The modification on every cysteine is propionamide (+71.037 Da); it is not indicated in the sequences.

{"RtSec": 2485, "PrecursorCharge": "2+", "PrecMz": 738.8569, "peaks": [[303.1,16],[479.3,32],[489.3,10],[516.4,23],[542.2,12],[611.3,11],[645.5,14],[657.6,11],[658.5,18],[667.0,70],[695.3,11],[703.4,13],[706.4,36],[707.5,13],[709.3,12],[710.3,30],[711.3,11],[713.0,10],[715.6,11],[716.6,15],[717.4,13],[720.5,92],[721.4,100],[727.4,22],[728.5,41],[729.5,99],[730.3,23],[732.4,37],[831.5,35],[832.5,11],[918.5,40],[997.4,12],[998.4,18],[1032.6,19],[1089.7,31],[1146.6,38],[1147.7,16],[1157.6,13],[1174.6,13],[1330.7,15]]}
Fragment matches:
- a3 or y3, 303.1
- y5, 516.4
- b6-NH3, 542.2
- y6, 645.5
- y13++, 667.0
- y14++, 710.3
- b8-H2O, 727.4
- parent-H2O++, 729.5
- y7, 732.4
- y8, 831.5
- y9, 918.5
- y10, 1032.6
- y11, 1089.7
- y12, 1146.6
- y12 iso1, 1147.7
- b12-NH3, 1157.6
- b12, 1174.6
- b14, 1330.7
Best candidate: GSWGGNSVSENVGVK
Probability correct: 0.99
Other candidates: none
Formula: C62H97N19O23
Bonds covered: 12 of 14
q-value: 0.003
Cleavage: one end was not made by the enzyme
Order not shown by the fragments: N11-V12, G13-V14

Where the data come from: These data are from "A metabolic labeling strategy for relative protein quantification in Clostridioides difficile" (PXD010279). Sample source (organism): Clostridioides difficile 630. Sample details: strain: 630Δerm; material: cells; extract: cytosolic protein fraction; medium: brain heart infusion (BHI) complex medium; time: late exponential phase; internal standard: 15N-labelled cells grown on 15N-CDCM. enzyme=trypsin. The peptide ions were fragmented by CID; the mass spectrometer was LTQ Orbitrap Velos. Expect fragment mass errors of up to 0.5 m/z.